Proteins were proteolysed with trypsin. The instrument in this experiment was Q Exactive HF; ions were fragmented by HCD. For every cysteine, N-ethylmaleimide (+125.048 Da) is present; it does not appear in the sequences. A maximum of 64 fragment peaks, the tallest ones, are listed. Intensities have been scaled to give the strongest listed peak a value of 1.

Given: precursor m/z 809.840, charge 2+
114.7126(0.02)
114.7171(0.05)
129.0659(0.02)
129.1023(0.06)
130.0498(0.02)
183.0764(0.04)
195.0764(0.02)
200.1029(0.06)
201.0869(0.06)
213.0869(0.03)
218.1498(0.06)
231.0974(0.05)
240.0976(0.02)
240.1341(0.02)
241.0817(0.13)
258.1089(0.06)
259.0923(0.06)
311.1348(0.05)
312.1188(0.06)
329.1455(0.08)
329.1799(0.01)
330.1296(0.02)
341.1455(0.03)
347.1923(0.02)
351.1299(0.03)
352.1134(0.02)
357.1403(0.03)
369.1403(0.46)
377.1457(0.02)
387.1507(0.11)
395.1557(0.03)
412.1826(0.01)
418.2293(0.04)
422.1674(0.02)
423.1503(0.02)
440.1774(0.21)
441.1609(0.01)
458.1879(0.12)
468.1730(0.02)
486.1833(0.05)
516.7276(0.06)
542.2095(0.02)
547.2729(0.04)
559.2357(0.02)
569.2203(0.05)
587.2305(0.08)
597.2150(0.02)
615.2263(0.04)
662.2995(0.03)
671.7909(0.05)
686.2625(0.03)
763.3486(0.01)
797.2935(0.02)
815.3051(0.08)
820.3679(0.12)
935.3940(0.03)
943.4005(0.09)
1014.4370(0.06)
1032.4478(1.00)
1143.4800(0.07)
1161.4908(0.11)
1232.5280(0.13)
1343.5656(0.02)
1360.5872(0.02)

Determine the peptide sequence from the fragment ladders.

A precursor at m/z 809.840 with charge 2+ means a neutral mass of 1617.665 Da.

y series (read from the C-terminus; start 19.018, water plus a proton):
y2 218.1498: +199.1320 = tentatively A + K, order unknown
y3 347.1923: +129.0425 = E
y4 418.2293: +71.0370 = A
y5 547.2729: +129.0436 = E
y6 662.2995: +115.0266 = D
y7 763.3486: +101.0491 = T
y8 820.3679: +57.0193 = G
y9 935.3940: +115.0261 = D
y10 1032.4478: +97.0538 = P
y11 1161.4908: +129.0430 = E
y12 1232.5280: +71.0372 = A
y13 1360.5872: +128.0592 = Q
Step from the last y ion to MH+: 258.09 = tentatively E + E

The b series is read from the N-terminus and starts from a proton (1.007):
b2 259.0923: +258.0850 = tentatively E + E
b3 387.1507: +128.0584 = Q
b4 458.1879: +71.0372 = A
b5 587.2305: +129.0426 = E

These steps get as far as <gap 258.0850>QAEPDGTDEAE<gap 199.1320>, leaving the gaps open.

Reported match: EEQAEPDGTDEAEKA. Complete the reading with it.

EE accounts for the 258.0850 gap (calc. 258.085).
KA accounts for the 199.1320 gap (calc. 199.132).
Peptide mass: 1617.664 Da (calculated).

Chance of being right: 0.99
Peak labels: y10+ 1032.4478, b3-H2O+ 369.1403, b4-H2O+ 440.1774, y12+ 1232.5280, b2-H2O+ 241.0817, y8+ 820.3679, b4+ 458.1879, b3+ 387.1507, y11+ 1161.4908, internal EQA 329.1455, b5+ 587.2305, y11-H2O+ 1143.4800, internal EQ 258.1089, internal AE 201.0869, y10++ 516.7276, y2+ 218.1498, b2+ 259.0923, y10-H2O+ 1014.4370, internal QA 200.1029, internal EAE-H2O 312.1188, internal EQA-H2O 311.1348, y13-H2O++ 671.7909, a2+ 231.0974, internal PDGTD 486.1833, b5-H2O+ 569.2203, y4+ 418.2293, y5+ 547.2729, internal PDGTDE 615.2263, internal AE-H2O 183.0764, y9+ 935.3940, y6+ 662.2995, internal PD 213.0869, internal EQ-H2O 240.0976, y13-NH3+ 1343.5656, internal EAE 330.1296, y3+ 347.1923, a5+ 559.2357, y13+ 1360.5872, b4-NH3+ 441.1609, y7+ 763.3486, y3-H2O+ 329.1799